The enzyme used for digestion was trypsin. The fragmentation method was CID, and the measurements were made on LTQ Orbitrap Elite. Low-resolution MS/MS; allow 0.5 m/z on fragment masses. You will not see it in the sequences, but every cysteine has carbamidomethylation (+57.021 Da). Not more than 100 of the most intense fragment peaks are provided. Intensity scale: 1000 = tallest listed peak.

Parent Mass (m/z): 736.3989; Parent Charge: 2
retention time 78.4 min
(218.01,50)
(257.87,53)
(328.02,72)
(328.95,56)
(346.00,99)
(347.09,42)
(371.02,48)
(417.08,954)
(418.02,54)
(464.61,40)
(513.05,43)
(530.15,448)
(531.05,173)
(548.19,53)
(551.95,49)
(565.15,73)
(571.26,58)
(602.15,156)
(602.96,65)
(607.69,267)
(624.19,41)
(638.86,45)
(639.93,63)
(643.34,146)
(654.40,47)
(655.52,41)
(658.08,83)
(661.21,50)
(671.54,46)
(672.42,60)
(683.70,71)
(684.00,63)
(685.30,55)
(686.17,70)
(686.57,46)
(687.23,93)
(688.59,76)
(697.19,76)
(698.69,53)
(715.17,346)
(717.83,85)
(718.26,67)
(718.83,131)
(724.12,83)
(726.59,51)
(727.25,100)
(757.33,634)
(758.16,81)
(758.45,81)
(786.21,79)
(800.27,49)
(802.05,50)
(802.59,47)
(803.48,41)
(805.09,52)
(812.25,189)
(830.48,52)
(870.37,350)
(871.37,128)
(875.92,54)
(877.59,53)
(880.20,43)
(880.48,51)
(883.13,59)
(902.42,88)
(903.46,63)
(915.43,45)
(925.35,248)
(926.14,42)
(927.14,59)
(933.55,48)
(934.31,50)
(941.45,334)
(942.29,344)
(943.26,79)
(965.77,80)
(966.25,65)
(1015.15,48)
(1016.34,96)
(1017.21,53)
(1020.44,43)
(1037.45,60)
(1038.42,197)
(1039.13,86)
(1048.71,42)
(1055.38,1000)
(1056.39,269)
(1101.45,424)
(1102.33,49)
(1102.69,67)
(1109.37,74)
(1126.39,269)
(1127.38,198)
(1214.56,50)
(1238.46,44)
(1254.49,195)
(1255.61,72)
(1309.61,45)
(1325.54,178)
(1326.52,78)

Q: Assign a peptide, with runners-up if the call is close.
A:
- GAELCAINILAQAK (confident, 99%)

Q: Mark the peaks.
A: 218.01 = y2 | 257.87 = b3 | 328.02 = y3-H2O | 346.00 = y3 | 371.02 = b4 | 417.08 = y4 | 418.02 = y4+i | 530.15 = y5 | 531.05 = b5 | 602.15 = b6 | 602.96 = b6+i | 607.69 = y11^2 | 643.34 = y6 | 687.23 = a7 | 697.19 = b7-H2O | 715.17 = b7 | 727.25 = precursor-H2O^2 | 757.33 = y7 | 758.16 = y7+i | 812.25 = b8-NH3 | 870.37 = y8 | 871.37 = y8+i | 925.35 = b9-NH3 | 941.45 = y9 | 942.29 = b9 | 943.26 = b9+i | 1037.45 = b10-H2O | 1038.42 = b10-NH3 | 1055.38 = b10 | 1056.39 = b10+i | 1101.45 = y10 | 1102.33 = y10+i | 1109.37 = b11-NH3 | 1126.39 = b11 | 1127.38 = b11+i | 1214.56 = y11 | 1254.49 = b12 | 1255.61 = b12+i | 1325.54 = b13

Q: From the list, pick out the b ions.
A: b3, b4, b5, b6, b7, b9, b10, b11, b12 and b13.

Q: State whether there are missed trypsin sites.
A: No site was missed.

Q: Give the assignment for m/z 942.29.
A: m/z 942.29 = b9; the first 9 residues (GAELCAINI), charge 1+.